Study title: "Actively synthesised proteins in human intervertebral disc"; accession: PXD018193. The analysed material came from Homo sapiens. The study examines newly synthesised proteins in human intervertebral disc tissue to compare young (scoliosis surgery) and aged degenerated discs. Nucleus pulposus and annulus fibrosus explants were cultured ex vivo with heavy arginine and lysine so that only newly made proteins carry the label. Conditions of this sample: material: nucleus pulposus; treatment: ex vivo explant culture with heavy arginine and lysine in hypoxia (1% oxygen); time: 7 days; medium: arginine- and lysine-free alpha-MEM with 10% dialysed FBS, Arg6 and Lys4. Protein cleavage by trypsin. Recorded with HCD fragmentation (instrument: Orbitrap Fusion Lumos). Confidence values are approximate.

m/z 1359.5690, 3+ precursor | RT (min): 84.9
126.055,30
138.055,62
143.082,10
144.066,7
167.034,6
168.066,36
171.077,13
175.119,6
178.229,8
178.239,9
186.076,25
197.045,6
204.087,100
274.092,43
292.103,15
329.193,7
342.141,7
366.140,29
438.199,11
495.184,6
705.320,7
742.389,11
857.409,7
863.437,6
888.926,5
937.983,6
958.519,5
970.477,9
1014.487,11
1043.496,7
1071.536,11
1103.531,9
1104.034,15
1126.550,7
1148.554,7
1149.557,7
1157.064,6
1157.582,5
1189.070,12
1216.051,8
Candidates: no reliable match
Measured neutral mass: 4075.685 Da